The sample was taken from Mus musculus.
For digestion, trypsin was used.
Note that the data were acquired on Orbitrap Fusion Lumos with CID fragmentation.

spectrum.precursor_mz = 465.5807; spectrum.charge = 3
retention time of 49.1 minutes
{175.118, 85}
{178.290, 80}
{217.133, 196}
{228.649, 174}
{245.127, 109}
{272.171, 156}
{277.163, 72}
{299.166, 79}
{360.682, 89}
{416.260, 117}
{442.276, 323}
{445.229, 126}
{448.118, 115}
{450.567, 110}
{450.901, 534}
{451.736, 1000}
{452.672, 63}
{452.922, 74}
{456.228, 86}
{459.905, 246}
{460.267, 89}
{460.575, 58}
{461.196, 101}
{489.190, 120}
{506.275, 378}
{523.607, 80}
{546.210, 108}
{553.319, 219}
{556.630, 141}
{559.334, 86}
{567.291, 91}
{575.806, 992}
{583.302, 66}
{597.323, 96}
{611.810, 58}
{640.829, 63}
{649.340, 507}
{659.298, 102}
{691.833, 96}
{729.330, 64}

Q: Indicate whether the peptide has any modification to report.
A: No modifications to list.

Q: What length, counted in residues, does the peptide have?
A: It has 11 residues.

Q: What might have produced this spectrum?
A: PFNQNQLHQLR
Posterior probability: 99%

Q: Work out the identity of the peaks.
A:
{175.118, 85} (y1)
{178.290, 80} (?)
{217.133, 196} (a2)
{228.649, 174} (?)
{245.127, 109} (b2)
{272.171, 156} (?)
{277.163, 72} (y4^2)
{299.166, 79} (?)
{360.682, 89} (?)
{416.260, 117} (y3)
{442.276, 323} (?)
{445.229, 126} (?)
{448.118, 115} (?)
{450.567, 110} (?)
{450.901, 534} (?)
{451.736, 1000} (?)
{452.672, 63} (?)
{452.922, 74} (?)
{456.228, 86} (?)
{459.905, 246} (parent-NH3^3)
{460.267, 89} (?)
{460.575, 58} (?)
{461.196, 101} (?)
{489.190, 120} (?)
{506.275, 378} (?)
{523.607, 80} (?)
{546.210, 108} (?)
{553.319, 219} (y4)
{556.630, 141} (?)
{559.334, 86} (?)
{567.291, 91} (y9-NH3^2)
{575.806, 992} (y9^2)
{583.302, 66} (?)
{597.323, 96} (?)
{611.810, 58} (?)
{640.829, 63} (y10-NH3^2)
{649.340, 507} (y10^2)
{659.298, 102} (?)
{691.833, 96} (?)
{729.330, 64} (b6)

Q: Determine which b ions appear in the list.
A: b2 and b6.

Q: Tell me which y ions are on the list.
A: y1, y3, y4, y9 and y10.

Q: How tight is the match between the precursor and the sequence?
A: Error -0.9 ppm vs. calculated m/z 465.5811.